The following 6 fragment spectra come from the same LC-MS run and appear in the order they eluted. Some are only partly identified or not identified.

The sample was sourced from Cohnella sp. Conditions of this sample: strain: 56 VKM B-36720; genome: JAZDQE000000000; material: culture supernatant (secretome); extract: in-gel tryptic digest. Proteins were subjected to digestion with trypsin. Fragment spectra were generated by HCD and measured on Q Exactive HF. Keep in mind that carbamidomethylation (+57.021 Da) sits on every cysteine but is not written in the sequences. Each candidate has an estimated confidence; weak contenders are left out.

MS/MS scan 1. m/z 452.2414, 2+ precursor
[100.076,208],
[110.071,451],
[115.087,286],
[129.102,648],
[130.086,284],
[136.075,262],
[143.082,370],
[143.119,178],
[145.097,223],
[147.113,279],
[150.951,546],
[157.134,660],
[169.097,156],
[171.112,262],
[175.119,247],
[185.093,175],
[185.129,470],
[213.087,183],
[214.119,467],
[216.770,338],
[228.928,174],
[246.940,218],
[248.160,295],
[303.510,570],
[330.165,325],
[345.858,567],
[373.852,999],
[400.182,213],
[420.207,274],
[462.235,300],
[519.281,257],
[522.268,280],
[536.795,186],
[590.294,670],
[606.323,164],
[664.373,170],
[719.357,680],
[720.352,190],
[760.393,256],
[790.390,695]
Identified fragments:
mz,ion
147.113,y_1 +K
248.160,y_2 +T
420.207,y_4 +GD
519.281,y_5 +V
719.357,y_7 +EA
790.390,y_8 +A
185.129,b_2 +IA
129.102,y_1-18
130.086,y_1-17
157.134,a_2
Proposed sequence: IAEAVGDTK (prob. 0.90)
Error: -2.9 ppm
Matched intensity: 32%

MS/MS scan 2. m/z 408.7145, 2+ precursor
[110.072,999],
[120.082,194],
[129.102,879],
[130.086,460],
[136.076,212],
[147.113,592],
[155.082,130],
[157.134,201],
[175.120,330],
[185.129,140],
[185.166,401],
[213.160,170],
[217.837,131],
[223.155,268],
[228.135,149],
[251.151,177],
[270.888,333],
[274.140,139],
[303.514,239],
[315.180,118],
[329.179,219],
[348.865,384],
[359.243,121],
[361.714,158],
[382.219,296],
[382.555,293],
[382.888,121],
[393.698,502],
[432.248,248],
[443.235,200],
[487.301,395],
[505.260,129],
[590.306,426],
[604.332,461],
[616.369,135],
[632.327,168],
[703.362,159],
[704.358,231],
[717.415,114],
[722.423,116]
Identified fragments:
mz,ion
175.120,y_1 +R
359.243,y_3 +LA
487.301,y_4 +Q
Proposed sequence: DDVQLAR (prob. 0.50)

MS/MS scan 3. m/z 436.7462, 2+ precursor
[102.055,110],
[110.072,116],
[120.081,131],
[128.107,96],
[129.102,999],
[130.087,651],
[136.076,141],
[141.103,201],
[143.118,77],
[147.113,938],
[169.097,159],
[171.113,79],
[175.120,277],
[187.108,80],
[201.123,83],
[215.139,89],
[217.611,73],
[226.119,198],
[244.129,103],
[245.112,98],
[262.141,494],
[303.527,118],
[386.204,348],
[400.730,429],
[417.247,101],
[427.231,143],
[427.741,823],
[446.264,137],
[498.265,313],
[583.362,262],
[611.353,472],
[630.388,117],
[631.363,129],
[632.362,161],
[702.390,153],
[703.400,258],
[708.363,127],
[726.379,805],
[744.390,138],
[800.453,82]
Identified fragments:
mz,ion
147.113,y_1 +K
262.141,y_2 +D
446.264,y_4 +IA
171.113,b_2 +VA
427.231,b_5 +GQA
611.353,b_7 +IA
726.379,b_8 +D
129.102,y_1-18
130.087,y_1-17
244.129,y_2-18
245.112,y_2-17
708.363,b_8-18
143.118,a_2
583.362,a_7
427.741,precursor-18^2+
Proposed sequence: VAGQAIADK (prob. 0.45)

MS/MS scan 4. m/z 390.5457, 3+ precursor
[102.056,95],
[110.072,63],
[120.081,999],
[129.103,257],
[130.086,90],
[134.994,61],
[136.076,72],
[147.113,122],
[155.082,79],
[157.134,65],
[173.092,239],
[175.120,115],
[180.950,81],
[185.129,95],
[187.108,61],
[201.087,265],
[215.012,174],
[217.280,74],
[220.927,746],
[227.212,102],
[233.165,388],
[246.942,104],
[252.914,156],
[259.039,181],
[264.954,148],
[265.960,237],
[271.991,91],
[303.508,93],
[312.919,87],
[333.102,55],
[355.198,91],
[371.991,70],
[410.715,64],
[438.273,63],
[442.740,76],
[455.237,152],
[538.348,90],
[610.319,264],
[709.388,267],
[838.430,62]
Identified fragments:
mz,ion
147.113,y_1 +K
455.237,y_8^2+
129.103,y_1-18
130.086,y_1-17
233.165,a_2
120.081,imm F
Proposed sequence: LFDSFISVNK (prob. 0.55)

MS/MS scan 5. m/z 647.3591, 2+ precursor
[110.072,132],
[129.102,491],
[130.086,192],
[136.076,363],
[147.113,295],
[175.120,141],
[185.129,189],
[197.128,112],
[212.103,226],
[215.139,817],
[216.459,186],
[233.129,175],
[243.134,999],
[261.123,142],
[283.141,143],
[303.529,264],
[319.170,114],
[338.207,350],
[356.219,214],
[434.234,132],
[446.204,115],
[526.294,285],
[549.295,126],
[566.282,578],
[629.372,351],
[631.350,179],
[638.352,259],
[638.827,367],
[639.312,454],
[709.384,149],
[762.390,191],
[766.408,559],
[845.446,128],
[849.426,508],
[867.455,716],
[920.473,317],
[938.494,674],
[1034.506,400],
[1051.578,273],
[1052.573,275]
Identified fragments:
mz,ion
147.113,y_1 +K
938.494,y_8
1051.578,y_9 +L
526.294,y_9^2+
243.134,b_2 +IE
356.219,b_3 +L
1034.506,b_9
129.102,y_1-18
130.086,y_1-17
920.473,y_8-18
338.207,b_3-18
215.139,a_2
638.352,precursor-18^2+
1052.573,y_9 isotope
Proposed sequence: IELSFAPFEIK (prob. 0.55)
Further peaks fit a co-eluting peptide: YPNASMAQLSGR, charge 2, m/z 647.82; its peaks: y_1 175.120, b_2 261.123, y_3 319.170, b_4 446.204, y_6 631.350, y_7 762.390, y_8 849.426

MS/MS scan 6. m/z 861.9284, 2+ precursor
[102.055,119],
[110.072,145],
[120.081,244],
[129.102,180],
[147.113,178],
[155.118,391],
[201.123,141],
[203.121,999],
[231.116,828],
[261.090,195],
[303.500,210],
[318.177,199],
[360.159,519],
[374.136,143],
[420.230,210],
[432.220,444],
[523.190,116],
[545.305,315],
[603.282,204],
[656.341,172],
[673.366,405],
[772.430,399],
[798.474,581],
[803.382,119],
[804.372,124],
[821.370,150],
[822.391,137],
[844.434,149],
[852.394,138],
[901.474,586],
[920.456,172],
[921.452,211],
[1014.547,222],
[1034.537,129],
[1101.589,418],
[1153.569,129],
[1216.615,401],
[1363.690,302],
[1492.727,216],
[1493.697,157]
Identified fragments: -
Proposed sequence: unidentified